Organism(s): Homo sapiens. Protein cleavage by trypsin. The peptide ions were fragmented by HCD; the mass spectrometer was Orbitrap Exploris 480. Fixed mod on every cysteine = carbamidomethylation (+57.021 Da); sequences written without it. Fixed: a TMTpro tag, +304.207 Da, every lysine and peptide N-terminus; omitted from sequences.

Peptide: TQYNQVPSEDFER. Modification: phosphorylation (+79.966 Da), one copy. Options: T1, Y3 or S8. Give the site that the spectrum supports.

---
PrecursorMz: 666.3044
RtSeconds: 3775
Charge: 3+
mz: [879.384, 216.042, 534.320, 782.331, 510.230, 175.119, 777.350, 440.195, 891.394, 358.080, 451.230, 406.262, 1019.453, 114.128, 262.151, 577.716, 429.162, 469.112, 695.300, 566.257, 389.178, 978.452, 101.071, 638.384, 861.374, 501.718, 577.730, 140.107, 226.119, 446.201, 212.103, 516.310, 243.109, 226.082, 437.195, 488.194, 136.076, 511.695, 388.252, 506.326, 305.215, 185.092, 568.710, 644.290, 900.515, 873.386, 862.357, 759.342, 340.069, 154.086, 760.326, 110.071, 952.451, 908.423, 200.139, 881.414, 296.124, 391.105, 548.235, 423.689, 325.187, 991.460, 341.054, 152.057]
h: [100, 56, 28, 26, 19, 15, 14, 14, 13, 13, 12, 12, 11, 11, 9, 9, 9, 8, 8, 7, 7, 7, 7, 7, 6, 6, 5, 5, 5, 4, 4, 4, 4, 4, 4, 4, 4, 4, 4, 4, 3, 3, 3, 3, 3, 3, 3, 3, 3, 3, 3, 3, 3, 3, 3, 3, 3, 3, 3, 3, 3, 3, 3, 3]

There is a fit between b1 at 406.262 and b2 at 534.320 and Y3, and none between b1 at 406.262 and b2 at 534.320 and T1. Agreement with b3 at 777.350, y6 at 782.331 and y7 at 879.384 is found for Y3 but not for S8. TQY[Phospho]NQVPSEDFER, modified at Y3.

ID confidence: very high
Ions assigned:
| m/z | ion |
|---|---|
| 175.119 | y1 |
| 451.230 | y3 |
| 226.119 | y3²⁺ |
| 566.257 | y4 |
| 695.300 | y5 |
| 782.331 | y6 |
| 879.384 | y7 |
| 440.195 | y7²⁺ |
| 978.452 | y8 |
| 406.262 | b1 |
| 534.320 | b2 |
| 777.350 | b3 |
| 891.394 | b4 |
| 1019.453 | b5 |
| 861.374 | y7-H2O |
| 862.357 | y7-NH3 |
| 516.310 | b2-H2O |
| 759.342 | b3-H2O |
| 760.326 | b3-NH3 |
| 873.386 | b4-H2O |
| 506.326 | a2 |
| 991.460 | a5 |
| 185.092 | internal PS |
| 243.109 | internal NQ |
| 325.187 | internal QVP |
| 358.080 | internal Y[Phospho]N |
| 429.162 | internal PSED |
| 101.071 | imm(Q) |
| 136.076 | imm(Y) |
| 216.042 | imm(Y(ph)) |
| 305.215 | whole tag |